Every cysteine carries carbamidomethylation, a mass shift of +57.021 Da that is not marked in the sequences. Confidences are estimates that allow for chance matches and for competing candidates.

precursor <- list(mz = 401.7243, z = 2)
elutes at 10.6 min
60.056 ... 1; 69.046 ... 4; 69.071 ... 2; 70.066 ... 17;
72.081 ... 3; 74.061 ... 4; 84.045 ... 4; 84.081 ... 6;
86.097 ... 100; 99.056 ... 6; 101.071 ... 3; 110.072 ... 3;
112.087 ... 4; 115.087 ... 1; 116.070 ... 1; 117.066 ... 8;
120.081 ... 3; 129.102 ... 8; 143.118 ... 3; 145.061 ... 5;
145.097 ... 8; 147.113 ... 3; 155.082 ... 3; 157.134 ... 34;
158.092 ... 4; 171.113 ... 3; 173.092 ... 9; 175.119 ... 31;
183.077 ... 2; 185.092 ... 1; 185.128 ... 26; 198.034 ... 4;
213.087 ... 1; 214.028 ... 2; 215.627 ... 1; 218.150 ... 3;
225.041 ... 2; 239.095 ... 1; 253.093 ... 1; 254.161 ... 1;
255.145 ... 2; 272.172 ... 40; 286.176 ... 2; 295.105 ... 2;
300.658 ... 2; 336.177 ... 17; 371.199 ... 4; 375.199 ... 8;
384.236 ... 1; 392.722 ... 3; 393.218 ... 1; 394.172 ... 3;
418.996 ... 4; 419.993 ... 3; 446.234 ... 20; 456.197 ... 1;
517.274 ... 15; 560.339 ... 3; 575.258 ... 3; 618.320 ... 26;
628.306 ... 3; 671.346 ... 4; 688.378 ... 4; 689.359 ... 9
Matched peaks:
86.10 immonium L/I
157.13 a2
175.12 y1
618.32 y6
185.13 b2
446.23 y4
336.18 y7-H2O(2+)
517.27 y5
173.09 internal AT
689.36 y7
375.20 y3
145.10 internal AT-CO
158.09 y1-NH3
84.05 immonium E-H2O
112.09 immonium R-NH3
671.35 y7-H2O
74.06 immonium T
392.72 prec-H2O(2+)
155.08 internal AT-H2O
300.66 y6-H2O(2+)
286.18 b3
Peptide call: IATAAAER - 0.99
Molecular formula: C33H59N11O12; Calculated monoisotopic mass: 801.4345 Da; Intensity explained: 65%; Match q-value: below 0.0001; Residues the ladder does not order: A6-E7

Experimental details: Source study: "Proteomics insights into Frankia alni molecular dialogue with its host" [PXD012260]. Sample species: Frankia alni ACN14a. Protease: trypsin. Analysis was carried out on Q Exactive.